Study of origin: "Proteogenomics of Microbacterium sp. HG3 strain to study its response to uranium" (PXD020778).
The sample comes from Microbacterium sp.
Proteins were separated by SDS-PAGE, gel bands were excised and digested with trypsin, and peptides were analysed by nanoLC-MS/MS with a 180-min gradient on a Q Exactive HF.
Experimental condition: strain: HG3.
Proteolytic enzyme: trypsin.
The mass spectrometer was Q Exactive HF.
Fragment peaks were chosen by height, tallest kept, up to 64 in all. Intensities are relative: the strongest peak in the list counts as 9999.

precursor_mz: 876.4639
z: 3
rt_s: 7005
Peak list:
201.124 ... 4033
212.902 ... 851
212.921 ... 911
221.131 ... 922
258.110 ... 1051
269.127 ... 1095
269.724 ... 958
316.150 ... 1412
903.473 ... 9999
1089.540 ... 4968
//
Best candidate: TVDIGEAVGIIAAQSIGEPGTQLTMR - 60% or another sequence or form - 40%
Measured neutral mass: 2626.370 Da
Annotated peaks:
y(8): 903.473
y(10): 1089.540
b(2): 201.124
b(3): 316.150
internal GEA: 258.110